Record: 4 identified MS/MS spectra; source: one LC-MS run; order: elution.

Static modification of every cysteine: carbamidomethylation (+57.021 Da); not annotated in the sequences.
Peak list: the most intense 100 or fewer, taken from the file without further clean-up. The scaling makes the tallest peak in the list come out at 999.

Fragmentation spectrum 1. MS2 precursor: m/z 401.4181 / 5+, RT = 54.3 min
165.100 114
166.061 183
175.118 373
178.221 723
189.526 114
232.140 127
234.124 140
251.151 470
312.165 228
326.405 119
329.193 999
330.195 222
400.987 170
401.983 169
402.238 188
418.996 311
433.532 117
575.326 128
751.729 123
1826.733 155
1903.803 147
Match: IHLAQSLHK[GG]LSTACPGR
Chance of being right: 0.90
What each peak is: 175.12 = y1, 232.14 = y2, 329.19 = y3, 165.10 = y3^2, 251.15 = b2, 312.17 = y3-17, 330.20 = y3 isotope

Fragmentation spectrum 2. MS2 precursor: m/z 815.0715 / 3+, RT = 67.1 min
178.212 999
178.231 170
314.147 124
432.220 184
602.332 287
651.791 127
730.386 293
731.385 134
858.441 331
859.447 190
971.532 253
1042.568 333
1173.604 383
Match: NAQLDADK[GG]SNVMALQQGIQER
Chance of being right: 0.90
What each peak is: 432.22 = y3, 602.33 = y5, 730.39 = y6, 858.44 = y7, 971.53 = y8, 1042.57 = y9, 1173.60 = y10, 314.15 = b3, 731.39 = y6 isotope, 859.45 = y7 isotope

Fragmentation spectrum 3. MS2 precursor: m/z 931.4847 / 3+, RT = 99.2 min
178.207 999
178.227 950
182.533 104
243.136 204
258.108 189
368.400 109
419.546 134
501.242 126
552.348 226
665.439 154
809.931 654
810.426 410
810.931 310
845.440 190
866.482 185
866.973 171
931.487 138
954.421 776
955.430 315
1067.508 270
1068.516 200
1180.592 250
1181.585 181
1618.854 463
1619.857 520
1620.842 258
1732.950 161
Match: IEQEFLTEALPVK[GG]LIGMNCTLMK
Chance of being right: 0.90
What each peak is: 954.42 = y8, 1067.51 = y9, 1180.59 = y10, 1618.85 = y13, 809.93 = y13^2, 866.48 = y14^2, 243.14 = b2, 931.49 = p^3, 258.11 = EQ internal, 552.35 = LPVK[GG] internal, 665.44 = PVK[GG]LI internal, 810.43 = y13^2 isotope, 810.93 = y13^2 2nd isotope, 955.43 = y8 isotope, 1068.52 = y9 isotope, 1181.59 = y10 isotope, 1619.86 = y13 isotope

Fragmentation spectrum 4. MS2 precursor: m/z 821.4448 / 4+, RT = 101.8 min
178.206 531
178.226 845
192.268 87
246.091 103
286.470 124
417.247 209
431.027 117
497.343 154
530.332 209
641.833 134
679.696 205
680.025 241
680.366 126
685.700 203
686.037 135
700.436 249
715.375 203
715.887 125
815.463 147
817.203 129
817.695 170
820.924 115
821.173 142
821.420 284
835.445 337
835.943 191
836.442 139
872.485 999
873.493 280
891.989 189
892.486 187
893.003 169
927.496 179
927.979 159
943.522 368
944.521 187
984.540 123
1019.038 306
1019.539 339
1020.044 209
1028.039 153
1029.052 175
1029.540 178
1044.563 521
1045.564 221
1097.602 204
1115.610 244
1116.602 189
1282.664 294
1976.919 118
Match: KAAIISAEGDSK[GG]AAELIANSLATAGDGLIELR
Chance of being right: 0.85
Close rivals: K[GG]AAIISAEGDSKAAELIANSLATAGDGLIELR - 0.05
Localization is not certain.
What each peak is (first sequence): 417.25 = y3, 530.33 = y4, 700.44 = y6, 815.46 = y7, 872.49 = y8, 943.52 = y9, 1044.56 = y10, 1115.61 = y11, 715.38 = y14^2, 497.34 = b5, 835.45 = b16^2, 891.99 = b17^2, 927.50 = b18^2, 984.54 = b19^2, 1028.04 = b20^2, 685.70 = b20^3, 1097.60 = y11-18, 1019.04 = b20-18^2, 686.04 = b20^3 isotope, 835.94 = b16^2 isotope, 836.44 = b16^2 2nd isotope, 873.49 = y8 isotope, 892.49 = b17^2 isotope, 944.52 = y9 isotope, 1019.54 = b20-18^2 isotope, 1020.04 = b20-18^2 2nd isotope, 1045.56 = y10 isotope

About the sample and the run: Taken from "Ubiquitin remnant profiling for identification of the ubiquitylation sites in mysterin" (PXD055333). The biological material was derived from Homo sapiens. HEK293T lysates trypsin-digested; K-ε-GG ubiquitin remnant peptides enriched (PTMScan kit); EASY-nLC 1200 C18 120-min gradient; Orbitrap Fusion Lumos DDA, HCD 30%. The sample: strain: HEK293T; material: cells; extract: K-ε-GG ubiquitin remnant peptide enrichment. The protein sample was treated with trypsin for digestion. Spectra were recorded on Orbitrap Fusion Lumos using HCD fragmentation.